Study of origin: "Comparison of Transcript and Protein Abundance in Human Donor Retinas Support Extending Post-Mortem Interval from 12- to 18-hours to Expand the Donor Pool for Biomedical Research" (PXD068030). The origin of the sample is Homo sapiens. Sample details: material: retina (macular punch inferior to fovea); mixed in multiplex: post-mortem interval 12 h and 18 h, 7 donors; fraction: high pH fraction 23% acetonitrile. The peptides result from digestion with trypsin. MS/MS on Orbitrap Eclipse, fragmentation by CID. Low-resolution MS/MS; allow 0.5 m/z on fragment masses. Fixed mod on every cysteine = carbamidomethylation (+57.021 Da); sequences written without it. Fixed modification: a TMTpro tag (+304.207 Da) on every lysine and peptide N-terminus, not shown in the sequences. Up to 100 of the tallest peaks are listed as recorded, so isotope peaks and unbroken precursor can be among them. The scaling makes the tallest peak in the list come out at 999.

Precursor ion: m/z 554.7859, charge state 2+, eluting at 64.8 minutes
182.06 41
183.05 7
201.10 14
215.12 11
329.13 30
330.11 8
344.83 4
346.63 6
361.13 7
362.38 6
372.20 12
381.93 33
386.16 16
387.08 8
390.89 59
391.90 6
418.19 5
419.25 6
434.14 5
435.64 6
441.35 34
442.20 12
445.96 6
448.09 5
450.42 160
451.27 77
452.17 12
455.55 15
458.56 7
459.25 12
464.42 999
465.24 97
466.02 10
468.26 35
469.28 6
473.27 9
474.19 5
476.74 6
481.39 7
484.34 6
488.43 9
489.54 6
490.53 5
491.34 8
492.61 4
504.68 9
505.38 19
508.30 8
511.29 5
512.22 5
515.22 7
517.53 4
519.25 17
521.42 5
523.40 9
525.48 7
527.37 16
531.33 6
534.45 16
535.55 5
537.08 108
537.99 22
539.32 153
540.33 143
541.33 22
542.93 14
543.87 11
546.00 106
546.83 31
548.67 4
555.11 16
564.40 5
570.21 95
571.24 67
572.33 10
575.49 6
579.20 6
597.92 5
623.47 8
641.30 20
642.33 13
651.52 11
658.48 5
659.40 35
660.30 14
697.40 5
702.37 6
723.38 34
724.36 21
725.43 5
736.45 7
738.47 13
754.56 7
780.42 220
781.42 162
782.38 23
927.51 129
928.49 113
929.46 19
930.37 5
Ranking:
1. YAPSGFY, probability 98%
Modifications: only the fixed ones | Molecular formula: C48[13C]7H74N8[15N]2O14 | Theoretical neutral mass: 1107.5562 Da | Precursor error: +1.0 ppm | Cleavages seen: 5 of 6 | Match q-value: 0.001 | From protein: WD repeat-containing protein 1 (WDR1, O75083) | Location: 66-72 | Cleavage: one end was not made by the enzyme | Residues the ladder does not order: P3-S4
Peak assignments: 182.06 -> y1; 329.13 -> y2; 468.26 -> b1; 469.28 -> b1 M+1; 539.32 -> b2; 546.00 -> precursor-H2O++; 570.21 -> y5; 641.30 -> y6; 723.38 -> b4; 780.42 -> b5; 927.51 -> b6